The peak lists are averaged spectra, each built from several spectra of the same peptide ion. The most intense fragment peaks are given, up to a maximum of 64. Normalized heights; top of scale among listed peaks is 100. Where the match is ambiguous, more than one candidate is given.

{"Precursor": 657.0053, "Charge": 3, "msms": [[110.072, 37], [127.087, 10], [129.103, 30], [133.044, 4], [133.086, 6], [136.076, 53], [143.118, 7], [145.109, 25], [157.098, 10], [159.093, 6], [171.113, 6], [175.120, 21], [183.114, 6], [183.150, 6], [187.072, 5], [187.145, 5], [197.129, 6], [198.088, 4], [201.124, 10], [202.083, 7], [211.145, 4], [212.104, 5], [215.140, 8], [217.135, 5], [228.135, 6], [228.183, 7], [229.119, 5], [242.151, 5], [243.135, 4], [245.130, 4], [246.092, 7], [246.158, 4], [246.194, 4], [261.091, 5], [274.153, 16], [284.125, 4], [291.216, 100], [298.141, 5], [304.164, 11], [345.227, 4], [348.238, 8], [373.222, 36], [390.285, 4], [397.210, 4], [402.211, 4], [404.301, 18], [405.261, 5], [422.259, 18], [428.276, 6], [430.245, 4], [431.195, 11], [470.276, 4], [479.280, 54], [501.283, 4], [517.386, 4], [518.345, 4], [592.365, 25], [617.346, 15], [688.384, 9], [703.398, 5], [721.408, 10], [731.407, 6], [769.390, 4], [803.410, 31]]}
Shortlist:
#1 (itraq4)-EVPFADLSNMEIGMK(itraq4) [99%]
Mods: an iTRAQ 4-plex tag on the N-terminus and an iTRAQ 4-plex tag on K15
Chemical formula: C81[13C]6H141N19[15N]2O26S2
Intensity explained: 59%
Interpreted peaks:
internal IG-CO: 143.118
whole tag: 145.109
internal IG: 171.113
internal LS-H2O: 183.114
internal AD: 187.072
internal VP: 197.129
internal LS: 201.124
internal SN: 202.083
internal EI-CO: 215.140
internal PF-CO: 217.135
internal DL: 229.119
internal EI: 243.135
internal PF: 245.130
internal NM: 246.092
a1: 246.158
internal ME: 261.091
b1: 274.153
y1: 291.216
a2: 345.227
b2: 373.222
y2: 422.259
internal PFAD: 431.195
b3: 470.276
y3: 479.280
y4: 592.365
b4: 617.346
b5: 688.384
y5-H2O: 703.398
y5: 721.408
b6: 803.410

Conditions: The sample was prepared from Plasmodium falciparum. Spectra were acquired by HCD fragmentation.